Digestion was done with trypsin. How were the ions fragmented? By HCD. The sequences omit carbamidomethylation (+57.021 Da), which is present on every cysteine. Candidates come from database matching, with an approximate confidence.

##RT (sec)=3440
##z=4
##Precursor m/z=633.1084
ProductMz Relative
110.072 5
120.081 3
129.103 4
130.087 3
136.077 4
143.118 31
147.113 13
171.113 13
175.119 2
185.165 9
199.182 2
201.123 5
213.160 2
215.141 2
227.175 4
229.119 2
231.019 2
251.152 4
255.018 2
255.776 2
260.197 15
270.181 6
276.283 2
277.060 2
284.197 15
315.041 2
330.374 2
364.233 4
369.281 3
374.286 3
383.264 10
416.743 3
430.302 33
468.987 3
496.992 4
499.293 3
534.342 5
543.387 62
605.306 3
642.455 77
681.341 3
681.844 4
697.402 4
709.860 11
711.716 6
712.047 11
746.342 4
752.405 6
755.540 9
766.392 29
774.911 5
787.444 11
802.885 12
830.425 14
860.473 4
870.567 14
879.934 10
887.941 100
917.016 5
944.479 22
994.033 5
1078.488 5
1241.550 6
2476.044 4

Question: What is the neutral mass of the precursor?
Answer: 2528.404 Da; that is (m/z − 1.00728) times 4.

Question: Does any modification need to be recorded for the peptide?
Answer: No, none to report.

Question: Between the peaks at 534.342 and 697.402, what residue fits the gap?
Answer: The interval measures 163.060 and matches tyrosine (Y), residue mass 163.063.

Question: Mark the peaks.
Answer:
* 110.07 = Imm-H
* 129.10 = y1-18
* 130.09 = y1-17
* 136.08 = Imm-Y
* 143.12 = a2
* 147.11 = y1
* 171.11 = b2
* 185.17 = internal IV-28
* 199.18 = internal LI-28
* 201.12 = internal DI-28
* 213.16 = internal IV
* 227.18 = internal LI
* 229.12 = internal DI
* 251.15 = internal LH
* 260.20 = y2
* 270.18 = internal VIG
* 284.20 = b3
* 364.23 = internal ILH
* 383.26 = internal IVIG
* 430.30 = y4
* 534.34 = b5
* 543.39 = y5
* 642.46 = y6
* 681.34 = b11^2
* 681.84 = b11^2 M+1
* 697.40 = b6
* 709.86 = b12^2
* 711.72 = y18^3
* 712.05 = y18^3 M+1
* 755.54 = y7
* 766.39 = b13^2
* 830.43 = b14^2
* 860.47 = b7
* 870.57 = y8
* 887.94 = b15^2
* 917.02 = y16^2
* 944.48 = b16^2

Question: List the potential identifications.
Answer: GLILHYYSEREGLQDIVIGIIK, probability 0.99

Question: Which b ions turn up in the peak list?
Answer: b2, b3, b5, b6, b7, b11, b12, b13, b14, b15 and b16.